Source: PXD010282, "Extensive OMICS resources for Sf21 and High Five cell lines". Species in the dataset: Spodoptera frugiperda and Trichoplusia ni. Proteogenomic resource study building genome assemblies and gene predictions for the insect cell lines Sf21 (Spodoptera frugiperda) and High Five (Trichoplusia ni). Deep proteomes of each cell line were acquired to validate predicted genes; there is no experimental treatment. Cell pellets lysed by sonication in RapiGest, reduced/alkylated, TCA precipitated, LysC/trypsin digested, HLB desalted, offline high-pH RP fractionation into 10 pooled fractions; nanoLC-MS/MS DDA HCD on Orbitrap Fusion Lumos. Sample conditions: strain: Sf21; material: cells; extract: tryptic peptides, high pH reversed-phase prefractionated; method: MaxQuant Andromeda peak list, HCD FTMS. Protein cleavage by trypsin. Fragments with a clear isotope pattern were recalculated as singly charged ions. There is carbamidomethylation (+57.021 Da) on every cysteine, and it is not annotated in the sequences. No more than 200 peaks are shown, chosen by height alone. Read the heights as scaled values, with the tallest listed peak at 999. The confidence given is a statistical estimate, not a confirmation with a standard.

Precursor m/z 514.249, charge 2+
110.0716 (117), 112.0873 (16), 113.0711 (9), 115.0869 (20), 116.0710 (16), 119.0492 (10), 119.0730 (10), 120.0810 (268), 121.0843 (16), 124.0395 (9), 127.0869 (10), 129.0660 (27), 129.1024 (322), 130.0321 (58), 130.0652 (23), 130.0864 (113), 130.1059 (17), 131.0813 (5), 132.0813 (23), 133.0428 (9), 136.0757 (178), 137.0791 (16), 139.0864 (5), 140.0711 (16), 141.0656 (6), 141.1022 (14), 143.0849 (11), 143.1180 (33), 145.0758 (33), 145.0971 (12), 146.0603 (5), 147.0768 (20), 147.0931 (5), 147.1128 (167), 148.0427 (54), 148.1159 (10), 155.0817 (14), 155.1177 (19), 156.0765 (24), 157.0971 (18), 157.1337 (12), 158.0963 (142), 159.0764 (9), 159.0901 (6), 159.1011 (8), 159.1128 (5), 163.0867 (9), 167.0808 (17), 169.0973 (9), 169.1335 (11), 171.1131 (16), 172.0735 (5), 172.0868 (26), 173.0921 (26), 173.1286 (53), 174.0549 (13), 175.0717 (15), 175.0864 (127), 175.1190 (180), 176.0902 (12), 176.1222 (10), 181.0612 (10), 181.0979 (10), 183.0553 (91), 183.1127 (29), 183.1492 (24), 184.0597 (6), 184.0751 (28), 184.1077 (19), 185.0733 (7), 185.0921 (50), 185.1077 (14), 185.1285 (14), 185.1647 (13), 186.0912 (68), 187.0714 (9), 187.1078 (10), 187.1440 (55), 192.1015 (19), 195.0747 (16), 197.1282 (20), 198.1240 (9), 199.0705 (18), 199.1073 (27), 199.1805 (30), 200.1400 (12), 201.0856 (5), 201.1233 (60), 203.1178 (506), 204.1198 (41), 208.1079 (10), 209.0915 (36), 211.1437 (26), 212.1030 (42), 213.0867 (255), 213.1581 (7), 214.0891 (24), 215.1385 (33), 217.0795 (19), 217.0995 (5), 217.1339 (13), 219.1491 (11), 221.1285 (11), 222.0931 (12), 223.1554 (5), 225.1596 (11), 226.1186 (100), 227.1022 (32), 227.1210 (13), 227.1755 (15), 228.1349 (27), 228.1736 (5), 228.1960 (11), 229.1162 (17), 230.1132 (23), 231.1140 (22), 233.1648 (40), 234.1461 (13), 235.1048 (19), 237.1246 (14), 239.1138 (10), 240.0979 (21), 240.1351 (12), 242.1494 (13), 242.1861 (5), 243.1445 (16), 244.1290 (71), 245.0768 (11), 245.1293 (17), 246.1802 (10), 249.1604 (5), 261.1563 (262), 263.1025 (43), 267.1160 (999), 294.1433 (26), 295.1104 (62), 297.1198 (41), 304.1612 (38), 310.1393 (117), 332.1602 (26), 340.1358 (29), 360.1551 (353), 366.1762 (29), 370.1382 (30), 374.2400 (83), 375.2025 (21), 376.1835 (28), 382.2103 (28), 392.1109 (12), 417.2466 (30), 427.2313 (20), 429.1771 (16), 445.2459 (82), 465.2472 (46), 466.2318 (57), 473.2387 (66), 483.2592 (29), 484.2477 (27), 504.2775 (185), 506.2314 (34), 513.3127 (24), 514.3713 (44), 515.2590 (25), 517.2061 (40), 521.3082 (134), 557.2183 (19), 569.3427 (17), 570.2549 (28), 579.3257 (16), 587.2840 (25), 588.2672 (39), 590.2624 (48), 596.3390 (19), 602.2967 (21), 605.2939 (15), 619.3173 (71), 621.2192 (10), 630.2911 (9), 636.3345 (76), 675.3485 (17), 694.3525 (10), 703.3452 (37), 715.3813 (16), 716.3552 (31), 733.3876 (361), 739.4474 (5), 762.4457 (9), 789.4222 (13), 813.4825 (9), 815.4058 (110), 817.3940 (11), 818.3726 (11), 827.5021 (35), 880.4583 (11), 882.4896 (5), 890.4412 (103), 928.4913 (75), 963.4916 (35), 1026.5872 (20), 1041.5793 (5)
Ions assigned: 120.0810 (imm. F), 121.0843 (imm. F iso1), 129.1024 (y(1)-18), 130.0864 (y(1)-17), 147.1128 (y(1)), 148.1159 (y(1) iso1), 231.1140 (b(2)-64), 243.1445 (y(2)-18), 244.1290 (y(2)-17), 261.1563 (y(2)), 267.1160 (a(2)), 295.1104 (b(2)), 360.1551 (int. FPD), 374.2400 (y(3)), 375.2025 (int. FLN), 376.1835 (int. DFL), 473.2387 (int. PDFL), 504.2775 (y(4)-17), 521.3082 (y(4)), 587.2840 (int. PDFLN), 590.2624 (b(5)-64), 636.3345 (y(5)), 703.3452 (b(6)-64), 715.3813 (y(6)-18), 716.3552 (y(6)-17), 733.3876 (y(6)), 880.4583 (y(7))
Candidate: M[+15.9949]FPDFLNK
Est. probability: 99%
Elemental formula: C48H70N10O13S
Intensity explained: 41%
Cleavages seen: 7 of 7
Measured neutral mass: 1026.483 Da